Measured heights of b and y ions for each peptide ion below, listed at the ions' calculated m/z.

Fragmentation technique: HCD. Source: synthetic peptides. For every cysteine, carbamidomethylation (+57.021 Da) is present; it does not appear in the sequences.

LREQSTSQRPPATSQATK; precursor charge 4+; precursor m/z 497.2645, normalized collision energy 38
147.113 <46> <y1>
248.160 <32> <y2>
319.198 <21> <y3>
399.235 <19> <b3>
447.256 <14> <y4>
527.294 <46> <b4>
534.288 <29> <y5>
543.786 <17> <b9²⁺>
592.823 <23> <y11²⁺>
614.326 <26> <b5>
635.336 <22> <y6>
636.339 <100> <y12²⁺>
686.863 <30> <y13²⁺>
730.379 <11> <y14²⁺>
900.479 <16> <y9>

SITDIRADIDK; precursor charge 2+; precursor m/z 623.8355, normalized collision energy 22
147.113 <70> <y1>
201.123 <52> <b2>
262.140 <55> <y2>
302.171 <10> <b3>
375.224 <100> <y3>
415.740 <39> <y7²⁺>
417.198 <25> <b4>
473.254 <11> <y8²⁺>
523.777 <89> <y9²⁺>
550.783 <5> <b10²⁺>
561.288 <7> <y5>
580.320 <13> <y10²⁺>
686.383 <5> <b6>
717.389 <11> <y6>
830.473 <39> <y7>
872.447 <86> <b8>
945.500 <13> <y8>
985.531 <31> <b9>
1046.548 <58> <y9>
1100.558 <73> <b10>

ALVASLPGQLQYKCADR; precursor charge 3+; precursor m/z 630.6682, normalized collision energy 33
175.119 <11> <y1>
185.128 <27> <b2>
284.197 <13> <b3>
290.146 <1> <y2>
355.234 <3> <b4>
361.183 <3> <y3>
521.214 <7> <y4>
527.261 <3> <y8²⁺>
591.290 <3> <y9²⁺>
619.801 <10> <y10²⁺>
649.309 <6> <y5>
668.327 <100> <y11²⁺>
724.869 <9> <y12²⁺>
768.385 <6> <y13²⁺>
803.904 <11> <y14²⁺>
812.372 <11> <y6>
853.438 <4> <y15²⁺>
940.431 <11> <y7>
1053.515 <9> <y8>
1181.573 <1> <y9>
1238.595 <5> <y10>
1335.647 <13> <y11>

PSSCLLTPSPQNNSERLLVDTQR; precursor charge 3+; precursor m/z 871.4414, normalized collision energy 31
175.119 <3> <y1>
185.092 <5> <b2>
272.124 <3> <b3>
303.178 <1> <y2>
404.225 <20> <y3>
432.155 <10> <b4>
500.799 <1> <y8²⁺>
519.252 <2> <y4>
545.239 <11> <b5>
608.836 <1> <y10²⁺>
658.323 <7> <b6>
665.857 <1> <y11²⁺>
722.879 <1> <y12²⁺>
759.371 <5> <b7>
786.908 <1> <y13²⁺>
835.434 <7> <y14²⁺>
844.489 <1> <y7>
856.423 <1> <b8>
878.950 <4> <y15²⁺>
927.477 <100> <y16²⁺>
943.455 <1> <b9>
978.001 <51> <y17²⁺>
1000.590 <1> <y8>
1034.543 <36> <y18²⁺>
1091.085 <10> <y19²⁺>
1105.050 <1> <b20²⁺>
1171.100 <4> <y20²⁺>
1214.616 <7> <y21²⁺>
1219.603 <1> <b22²⁺>
1258.132 <4> <y22²⁺>

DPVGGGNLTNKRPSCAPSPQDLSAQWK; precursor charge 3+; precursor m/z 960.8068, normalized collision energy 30
147.113 <23> <y1>
213.087 <67> <b2>
312.155 <39> <b3>
333.192 <58> <y2>
426.198 <13> <b5>
461.251 <12> <y3>
532.288 <24> <y4>
536.775 <10> <y9²⁺>
619.320 <21> <y5>
628.817 <10> <y11²⁺>
710.347 <14> <b8>
732.404 <38> <y6>
836.393 <11> <y15²⁺>
847.431 <14> <y7>
925.437 <13> <b10>
975.489 <10> <y8>
1017.495 <27> <b20²⁺>
1035.513 <13> <y18²⁺>
1072.542 <27> <y9>
1075.008 <13> <b21²⁺>
1086.037 <25> <y19²⁺>
1142.579 <10> <y20²⁺>
1159.574 <25> <y10>
1199.600 <15> <y21²⁺>
1256.622 <55> <y23²⁺>
1256.627 <55> <y11>
1274.614 <10> <b25²⁺>
1285.132 <100> <y24²⁺>
1334.667 <25> <y25²⁺>

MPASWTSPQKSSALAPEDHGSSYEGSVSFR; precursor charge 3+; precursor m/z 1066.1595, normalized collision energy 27
229.101 <7> <b2>
300.138 <15> <b3>
387.170 <10> <b4>
409.219 <9> <y3>
573.249 <11> <b5>
652.341 <20> <y6>
656.799 <35> <y12²⁺>
674.297 <8> <b6>
714.313 <21> <y13²⁺>
761.329 <16> <b7>
772.382 <11> <b15²⁺>
827.361 <100> <y15²⁺>
862.879 <33> <y16²⁺>
944.447 <8> <y8>
986.440 <9> <b9>
1011.473 <13> <b19²⁺>
1041.972 <12> <y20²⁺>
1118.511 <17> <y10>
1127.016 <11> <b22²⁺>
1175.533 <26> <y11>
1218.575 <49> <y23²⁺>
1262.091 <32> <y24²⁺>
1312.592 <42> <y12>
1312.615 <42> <y25²⁺>
1405.654 <17> <y26²⁺>
1472.720 <11> <b14>
1484.689 <13> <y28²⁺>
1533.215 <7> <y29²⁺>
1543.757 <38> <b15>
1653.714 <32> <y15>

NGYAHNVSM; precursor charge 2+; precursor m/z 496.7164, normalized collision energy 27
150.058 <100> <y1>
172.072 <21> <b2>
237.090 <76> <y2>
335.135 <15> <b3>
378.675 <10> <b7²⁺>
422.191 <9> <b8²⁺>
439.695 <4> <y8²⁺>
543.231 <7> <b5>
587.261 <11> <y5>
657.274 <26> <b6>
658.298 <21> <y6>
756.342 <50> <b7>
821.361 <14> <y7>
843.374 <30> <b8>
878.383 <12> <y8>

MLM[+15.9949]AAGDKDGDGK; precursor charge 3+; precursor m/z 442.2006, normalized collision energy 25
147.113 <8> <y1>
204.134 <31> <y2>
245.132 <21> <b2>
310.156 <7> <y6²⁺>
367.669 <3> <y7²⁺>
376.183 <5> <y4>
392.167 <6> <b3>
396.180 <8> <y8²⁺>
431.699 <13> <y9²⁺>
463.204 <5> <b4>
467.217 <34> <y10²⁺>
491.210 <13> <y5>
534.241 <4> <b5>
540.735 <100> <y11²⁺>
561.234 <3> <b11²⁺>
597.277 <53> <y12²⁺>
619.305 <9> <y6>
734.332 <5> <y7>
791.353 <21> <y8>
862.390 <16> <y9>
933.427 <14> <y10>

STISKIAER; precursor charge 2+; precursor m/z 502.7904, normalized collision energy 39
175.119 <25> <y1>
189.087 <25> <b2>
302.171 <3> <b3>
304.162 <4> <y2>
308.692 <5> <y5²⁺>
352.208 <12> <y6²⁺>
375.199 <22> <y3>
389.203 <3> <b4>
408.751 <10> <y7²⁺>
459.274 <8> <y8²⁺>
488.283 <45> <y4>
616.378 <27> <y5>
630.382 <1> <b6>
703.410 <100> <y6>
816.494 <28> <y7>
917.541 <1> <y8>

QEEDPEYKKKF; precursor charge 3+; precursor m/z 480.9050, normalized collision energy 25
166.086 <2> <y1>
258.108 <2> <b2>
275.689 <1> <y4²⁺>
294.181 <2> <y2>
357.221 <6> <y5²⁺>
387.151 <1> <b3>
421.742 <1> <y6²⁺>
422.276 <1> <y3>
470.269 <100> <y7²⁺>
502.178 <5> <b4>
527.782 <16> <y8²⁺>
550.371 <1> <y4>
592.303 <23> <y9²⁺>
599.231 <1> <b5>
638.314 <3> <b10²⁺>
656.825 <4> <y10²⁺>
713.434 <3> <y5>
728.273 <1> <b6>
842.477 <1> <y6>
939.530 <1> <y7>

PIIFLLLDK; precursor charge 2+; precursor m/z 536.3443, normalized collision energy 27
147.113 <5> <y1>
211.144 <61> <b2>
262.140 <8> <y2>
324.228 <16> <b3>
375.224 <5> <y3>
471.297 <5> <b4>
488.308 <11> <y4>
601.392 <8> <y5>
697.465 <7> <b6>
748.460 <34> <y6>
861.544 <100> <y7>
974.628 <19> <y8>